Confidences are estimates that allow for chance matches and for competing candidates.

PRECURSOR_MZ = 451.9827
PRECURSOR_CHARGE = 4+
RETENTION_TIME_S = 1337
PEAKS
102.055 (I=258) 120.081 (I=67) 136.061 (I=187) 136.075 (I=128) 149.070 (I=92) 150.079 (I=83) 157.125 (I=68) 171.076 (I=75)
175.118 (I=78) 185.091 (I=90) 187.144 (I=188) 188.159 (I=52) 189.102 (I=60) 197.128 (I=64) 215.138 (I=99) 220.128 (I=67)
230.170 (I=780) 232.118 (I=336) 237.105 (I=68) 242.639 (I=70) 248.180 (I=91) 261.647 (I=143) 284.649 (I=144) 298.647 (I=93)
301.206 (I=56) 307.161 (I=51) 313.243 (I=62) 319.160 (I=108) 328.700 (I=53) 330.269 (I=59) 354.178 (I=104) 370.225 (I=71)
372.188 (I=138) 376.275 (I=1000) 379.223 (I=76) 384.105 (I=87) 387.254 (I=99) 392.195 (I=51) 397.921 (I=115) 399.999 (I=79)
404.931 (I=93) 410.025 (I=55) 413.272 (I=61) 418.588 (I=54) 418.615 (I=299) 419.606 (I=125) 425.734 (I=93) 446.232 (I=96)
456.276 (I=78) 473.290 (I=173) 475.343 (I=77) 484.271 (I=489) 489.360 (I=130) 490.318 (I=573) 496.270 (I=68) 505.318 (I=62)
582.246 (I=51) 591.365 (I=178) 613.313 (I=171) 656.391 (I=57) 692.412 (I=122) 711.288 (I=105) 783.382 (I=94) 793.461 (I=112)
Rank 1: [+229.1629]-AS[+79.9663]NESTITTTNK[+229.1629] (almost certain, 99%)
Modified residues: a TMT 6/10/11-plex tag on the N-terminus, phosphorylation on S2 and a TMT 6/10/11-plex tag on K12; Molecular formula: C66[13C]8H128N17[15N]2O30P; Theoretical neutral mass: 1803.9021 Da; Bond coverage: 8 of 11; Source protein: Probable serine/threonine-protein kinase CA_C1728 (CA_C1728, Q97IC2); Location: 157-168; Measured neutral mass: 1803.902 Da; Residues the ladder does not order: S2-N3, S5-I7
Marked peaks:
102.055 E immonium
230.170 whole tag
301.206 b1
370.225 b2-H3PO4
376.275 y1
473.290 y2-NH3
484.271 b3-H3PO4
490.318 y2
582.246 b3
591.365 y3
613.313 b4-H3PO4
692.412 y4
711.288 b4
793.461 y5

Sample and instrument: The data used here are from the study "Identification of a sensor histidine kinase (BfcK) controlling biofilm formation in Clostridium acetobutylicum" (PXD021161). Source species: Clostridium acetobutylicum. Experimental condition: medium: P2 fermentation medium. Digest: trypsin. Mass spectrometer: Q Exactive. Fragmentation method: HCD.